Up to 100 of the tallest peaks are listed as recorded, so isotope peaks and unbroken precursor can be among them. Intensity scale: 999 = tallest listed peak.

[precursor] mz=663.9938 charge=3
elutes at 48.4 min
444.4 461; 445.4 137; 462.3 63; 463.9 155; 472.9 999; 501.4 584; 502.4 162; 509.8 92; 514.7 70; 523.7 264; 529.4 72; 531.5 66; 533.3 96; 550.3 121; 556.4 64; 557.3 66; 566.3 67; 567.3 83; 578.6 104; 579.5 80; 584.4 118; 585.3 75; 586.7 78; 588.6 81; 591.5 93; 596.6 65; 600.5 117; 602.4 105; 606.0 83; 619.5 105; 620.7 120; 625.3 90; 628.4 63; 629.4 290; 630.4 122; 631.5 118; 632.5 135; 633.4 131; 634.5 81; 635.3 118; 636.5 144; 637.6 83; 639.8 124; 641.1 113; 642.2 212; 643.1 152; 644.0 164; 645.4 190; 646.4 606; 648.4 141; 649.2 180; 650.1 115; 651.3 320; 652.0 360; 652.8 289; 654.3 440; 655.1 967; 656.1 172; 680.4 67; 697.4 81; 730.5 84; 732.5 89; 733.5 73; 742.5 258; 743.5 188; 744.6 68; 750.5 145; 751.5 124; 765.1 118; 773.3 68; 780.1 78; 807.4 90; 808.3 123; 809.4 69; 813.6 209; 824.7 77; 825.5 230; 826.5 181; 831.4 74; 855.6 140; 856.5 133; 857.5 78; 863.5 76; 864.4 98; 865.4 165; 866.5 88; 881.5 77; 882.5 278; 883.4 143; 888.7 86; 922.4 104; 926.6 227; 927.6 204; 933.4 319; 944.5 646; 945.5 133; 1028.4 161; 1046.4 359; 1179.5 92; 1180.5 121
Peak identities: y4 462.3; y5 533.3; y6 646.4; y9 944.5; y9(2+) 472.9; y10(2+) 529.4; y11(2+) 586.7; y12(2+) 651.3; y14(2+) 730.5; y15(2+) 780.1; b6 602.4; b9 933.4; b10 1046.4; b10(2+) 523.7; b12(2+) 629.4; b15(2+) 765.1; b18(2+) 922.4; y6-H2O 628.4; b10-H2O(2+) 514.7; y9 iso1 945.5
Candidate sequences:
1) TQTTVASEDIPNSLADAEK (confidence 99%)
Modified residues: none; Molecular formula: C82H136N22O35; Theoretical neutral mass: 1988.9538 Da; Intensity explained: 29%; Bond coverage: 12 of 18; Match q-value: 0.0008; Residues whose order the peaks leave open: T1-T4, P11-N12, D16-E18

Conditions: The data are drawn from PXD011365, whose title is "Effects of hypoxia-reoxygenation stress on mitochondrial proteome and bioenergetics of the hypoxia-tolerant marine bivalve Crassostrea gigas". The biological material was derived from Magallana gigas. Conditions of this sample: material: gill mitochondria. Digest: trypsin. Note that fragmentation was by CID. Fragments were measured at unit resolution, so match them within 0.5 m/z.